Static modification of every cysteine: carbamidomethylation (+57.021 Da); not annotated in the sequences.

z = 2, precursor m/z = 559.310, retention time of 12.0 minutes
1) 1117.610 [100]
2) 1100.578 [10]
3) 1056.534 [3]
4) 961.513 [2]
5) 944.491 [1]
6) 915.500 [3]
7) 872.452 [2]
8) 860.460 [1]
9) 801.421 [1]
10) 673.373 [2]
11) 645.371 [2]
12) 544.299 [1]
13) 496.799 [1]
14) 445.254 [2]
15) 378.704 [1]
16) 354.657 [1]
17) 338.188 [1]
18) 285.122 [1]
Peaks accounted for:
- 1117.610: parent
- 961.513: y9
- 445.254: y4
- 673.373: b6
- 645.371: y6
- 872.452: b8
- 801.421: b7
- 860.460: y8
- 944.491: y9-NH3
Proposed peptides:
1. RTQSSLQAAR | fairly high
PTMs: none | Calculated mass: 1116.6000 Da | Backbone bonds with an ion: 6 of 9 | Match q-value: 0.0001 | From protein: Pentapeptide repeat protein (CCNA_02342, A0A0H3CBU5) | Position in protein: 359-368 | Organism: Caulobacter vibrioides | Observed mass: 1116.605 Da | Residues the ladder does not order: Q3-S4, S5-L6, A9-R10

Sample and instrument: Derived from Caulobacter vibrioides NA1000. The sample: strain: NA1000; material: whole cells. Digestion protease: trypsin. Instrument used: timsTOF Pro.